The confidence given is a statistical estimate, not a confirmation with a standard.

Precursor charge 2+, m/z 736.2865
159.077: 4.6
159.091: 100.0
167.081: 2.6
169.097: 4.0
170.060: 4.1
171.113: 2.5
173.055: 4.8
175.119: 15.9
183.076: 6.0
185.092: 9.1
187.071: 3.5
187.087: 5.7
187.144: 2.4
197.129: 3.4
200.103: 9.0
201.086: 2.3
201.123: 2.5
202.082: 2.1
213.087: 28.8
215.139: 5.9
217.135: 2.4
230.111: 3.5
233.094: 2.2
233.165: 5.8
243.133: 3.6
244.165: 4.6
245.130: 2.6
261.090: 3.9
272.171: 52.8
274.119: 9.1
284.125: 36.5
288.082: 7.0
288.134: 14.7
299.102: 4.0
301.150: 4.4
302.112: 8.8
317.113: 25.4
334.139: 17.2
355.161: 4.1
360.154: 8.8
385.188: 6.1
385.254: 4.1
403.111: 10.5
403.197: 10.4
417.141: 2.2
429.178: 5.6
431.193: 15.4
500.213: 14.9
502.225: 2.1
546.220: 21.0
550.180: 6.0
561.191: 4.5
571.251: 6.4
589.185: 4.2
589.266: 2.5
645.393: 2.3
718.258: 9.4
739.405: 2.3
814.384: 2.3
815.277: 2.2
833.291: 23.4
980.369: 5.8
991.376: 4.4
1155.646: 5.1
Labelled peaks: 334.139 [y2 +WE], 159.077 [b2 +AS], 403.197 [b4 +FP], 589.266 [b6 +DA], 288.134 [b3-H2O], 385.188 [b4-H2O], 500.213 [b5-H2O], 571.251 [b6-H2O], 284.125 [int(PDA)], 288.082 [int(DGD)], 360.154 [int(FPD)], 403.111 [int(DGDD)], 417.141 [int(DDW)], 431.193 [int(FPDA)], 546.220 [int(PDAFD)], 159.091 [imm(W)]
Candidate peptides:
1) ASFPDAFDGDDWE - high, 90%
PTMs: none
Elemental formula: C66H82N14O25
Error: +0.6 ppm
Bond coverage: 4 of 12
Protein match: Uncharacterized protein (SPO1097, Q5LUF7)
Organism: Ruegeria pomeroyi
Neutral mass: 1470.558 Da
Residues whose order the peaks leave open: A1-S2, F3-P4, D5-A6, F7-D11, W12-E13

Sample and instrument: Species listed for the study: Alteromonas macleodii and Ruegeria pomeroyi DSS-3. Sample conditions: strain: DSS-3; material: cells; medium: acetate. The sample was digested using trypsin. Measured on Orbitrap Fusion.